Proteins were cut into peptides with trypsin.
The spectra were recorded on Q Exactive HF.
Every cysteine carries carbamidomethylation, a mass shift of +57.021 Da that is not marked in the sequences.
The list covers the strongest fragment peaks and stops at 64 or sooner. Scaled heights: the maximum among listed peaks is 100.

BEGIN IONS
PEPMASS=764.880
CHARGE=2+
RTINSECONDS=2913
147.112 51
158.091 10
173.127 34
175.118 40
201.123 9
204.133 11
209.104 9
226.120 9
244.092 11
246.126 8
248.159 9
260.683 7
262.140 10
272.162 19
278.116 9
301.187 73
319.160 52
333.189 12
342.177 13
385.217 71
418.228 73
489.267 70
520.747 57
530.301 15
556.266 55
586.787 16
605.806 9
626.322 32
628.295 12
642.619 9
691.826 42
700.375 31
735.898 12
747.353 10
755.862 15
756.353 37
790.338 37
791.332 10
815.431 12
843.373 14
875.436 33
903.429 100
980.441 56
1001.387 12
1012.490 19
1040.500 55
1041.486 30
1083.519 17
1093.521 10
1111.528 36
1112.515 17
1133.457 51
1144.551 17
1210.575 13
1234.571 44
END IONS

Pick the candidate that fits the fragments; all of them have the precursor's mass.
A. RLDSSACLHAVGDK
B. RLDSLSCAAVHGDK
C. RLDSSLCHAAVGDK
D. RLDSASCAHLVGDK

Candidate A: RLDSSACLHAVGDK. Matches (b and y ions) = 16 for A, 9 for B, 13 for C and 11 for D.

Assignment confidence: 99%
Explained peaks: 147.112 y1, 209.104 internal HA, 262.140 y2, 319.160 y3, 385.217 b3, 418.228 y4, 489.267 y5, 520.747 b9++, 556.266 b10++, 605.806 b11++, 626.322 y6, 691.826 b13++, 755.862 p-H2O++, 756.353 p-NH3++, 790.338 b7, 875.436 a8, 903.429 b8, 1012.490 a9, 1040.500 b9, 1093.521 b10-H2O, 1111.528 b10, 1144.551 y11